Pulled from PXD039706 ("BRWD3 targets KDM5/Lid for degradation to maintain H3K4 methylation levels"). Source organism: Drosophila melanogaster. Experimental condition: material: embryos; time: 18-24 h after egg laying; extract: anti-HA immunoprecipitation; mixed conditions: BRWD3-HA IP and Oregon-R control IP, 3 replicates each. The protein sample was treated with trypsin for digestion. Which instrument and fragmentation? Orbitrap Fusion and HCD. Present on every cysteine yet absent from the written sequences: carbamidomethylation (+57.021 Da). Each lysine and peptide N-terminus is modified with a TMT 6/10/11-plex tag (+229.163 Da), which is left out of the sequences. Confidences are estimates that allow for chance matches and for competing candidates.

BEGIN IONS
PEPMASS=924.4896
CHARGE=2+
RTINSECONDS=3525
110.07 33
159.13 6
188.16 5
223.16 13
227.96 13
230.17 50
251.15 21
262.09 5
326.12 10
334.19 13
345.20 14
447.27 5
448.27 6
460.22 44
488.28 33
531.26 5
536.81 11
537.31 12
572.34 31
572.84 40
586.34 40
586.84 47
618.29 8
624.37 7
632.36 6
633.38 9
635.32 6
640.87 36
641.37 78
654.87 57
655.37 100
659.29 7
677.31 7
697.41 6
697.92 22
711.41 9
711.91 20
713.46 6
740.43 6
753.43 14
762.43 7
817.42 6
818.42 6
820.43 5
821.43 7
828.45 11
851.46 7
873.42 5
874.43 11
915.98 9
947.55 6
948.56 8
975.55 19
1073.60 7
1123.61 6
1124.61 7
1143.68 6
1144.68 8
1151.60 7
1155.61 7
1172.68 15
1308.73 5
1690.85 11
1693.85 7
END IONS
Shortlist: {"DDASKPVHLTCF": "99%"}
Modifications: only the fixed ones; Theoretical neutral mass: 1846.9653 Da; Error: -0.4 ppm; Bonds covered: 10 of 11; Precursor neutral mass: 1846.965 Da; Peptide ends: one end was not made by the enzyme
Fragment ions:
  654.87 b8^2
  230.17 whole tag
  586.84 b7^2+i
  460.22 b2
  586.34 b7^2
  110.07 imm H
  975.55 b5
  345.20 b1
  334.19 internal PVH
  537.31 b6^2+i
  536.81 b6^2
  326.12 y2
  711.41 b9^2
  915.98 p-17^2
  618.29 b4
  677.31 y5
  659.29 y5-18
  947.55 a5
  1308.73 b8
  447.27 internal PVHL
  531.26 b3
  873.42 y7